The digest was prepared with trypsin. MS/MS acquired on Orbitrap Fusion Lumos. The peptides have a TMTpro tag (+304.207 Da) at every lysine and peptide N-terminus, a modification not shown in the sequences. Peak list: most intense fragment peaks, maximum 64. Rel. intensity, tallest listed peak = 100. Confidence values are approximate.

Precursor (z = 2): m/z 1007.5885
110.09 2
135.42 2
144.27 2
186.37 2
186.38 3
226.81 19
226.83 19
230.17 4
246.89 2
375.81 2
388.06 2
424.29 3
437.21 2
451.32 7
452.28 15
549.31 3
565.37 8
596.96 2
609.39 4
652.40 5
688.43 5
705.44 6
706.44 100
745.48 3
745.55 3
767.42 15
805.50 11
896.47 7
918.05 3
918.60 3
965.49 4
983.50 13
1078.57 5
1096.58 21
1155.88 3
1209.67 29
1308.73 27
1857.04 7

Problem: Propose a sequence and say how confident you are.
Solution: FLSDESLLVPGTK (prob. 99%)

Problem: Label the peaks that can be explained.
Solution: 424.29: a1; 451.32: y1; 452.28: b1; 565.37: b2; 609.39: y3; 652.40: b3; 688.43: y4-H2O; 706.44: y4; 767.42: b4; 805.50: y5; 896.47: b5; 918.60: y6; 965.49: b6-H2O; 983.50: b6; 1078.57: b7-H2O; 1096.58: b7; 1209.67: b8; 1308.73: b9

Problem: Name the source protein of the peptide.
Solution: trypsin (Bd0035, Q6MRP0), residues 161 to 173.

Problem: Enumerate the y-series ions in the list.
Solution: y1, y3, y4, y5 and y6.